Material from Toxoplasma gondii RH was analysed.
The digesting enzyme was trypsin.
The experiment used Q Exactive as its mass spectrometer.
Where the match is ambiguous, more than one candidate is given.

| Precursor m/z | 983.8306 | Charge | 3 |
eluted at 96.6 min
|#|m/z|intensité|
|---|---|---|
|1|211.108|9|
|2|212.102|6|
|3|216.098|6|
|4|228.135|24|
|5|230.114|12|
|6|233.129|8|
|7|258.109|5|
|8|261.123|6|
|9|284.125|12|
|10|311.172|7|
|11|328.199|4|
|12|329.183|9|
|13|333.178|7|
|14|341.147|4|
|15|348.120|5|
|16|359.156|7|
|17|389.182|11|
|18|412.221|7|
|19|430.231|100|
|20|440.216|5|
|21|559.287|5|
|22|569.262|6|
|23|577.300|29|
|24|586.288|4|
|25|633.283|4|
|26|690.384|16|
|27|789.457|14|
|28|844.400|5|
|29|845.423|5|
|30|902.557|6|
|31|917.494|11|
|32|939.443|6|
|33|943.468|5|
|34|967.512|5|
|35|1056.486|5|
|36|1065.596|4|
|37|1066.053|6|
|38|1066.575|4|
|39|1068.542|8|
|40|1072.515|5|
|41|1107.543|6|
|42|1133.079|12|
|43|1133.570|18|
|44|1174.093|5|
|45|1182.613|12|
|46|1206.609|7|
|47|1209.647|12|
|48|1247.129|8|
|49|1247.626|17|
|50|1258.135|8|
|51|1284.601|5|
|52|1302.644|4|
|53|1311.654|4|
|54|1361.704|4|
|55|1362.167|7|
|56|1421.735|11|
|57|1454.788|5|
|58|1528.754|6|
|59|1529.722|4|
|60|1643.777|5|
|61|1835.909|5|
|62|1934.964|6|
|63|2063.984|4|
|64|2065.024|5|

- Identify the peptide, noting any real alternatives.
  - LNTQEVECVVREQPDGSYIVLFPGEK (prob. 99%)

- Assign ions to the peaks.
  b2-NH3 at 211.108 | int(TQ-H2O) at 212.102 | int(NT) at 216.098 | b2 at 228.135 | int(TQ) at 230.114 | int(QE) at 258.109 | int(PGE) at 284.125 | b3-H2O at 311.172 | b3 at 329.183 | y3 at 333.178 | int(QPD) at 341.147 | int(TQE) at 359.156 | y4-H2O at 412.221 | y4 at 430.231 | b4-NH3 at 440.216 | y5-H2O at 559.287 | b5-NH3 at 569.262 | y5 at 577.300 | b5 at 586.288 | y6 at 690.384 | y7 at 789.457 | y17 2+ at 967.512 | y9 at 1065.596 | y19 2+ at 1068.542 | b19-NH3 2+ at 1072.515 | y20 2+ at 1133.079 | y21-NH3 2+ at 1174.093 | y21 2+ at 1182.613 | y11 at 1209.647 | y22 2+ at 1247.129 | y22 2+ isotope at 1247.626 | y23-NH3 2+ at 1302.644 | y13 at 1421.735 | b13 at 1528.754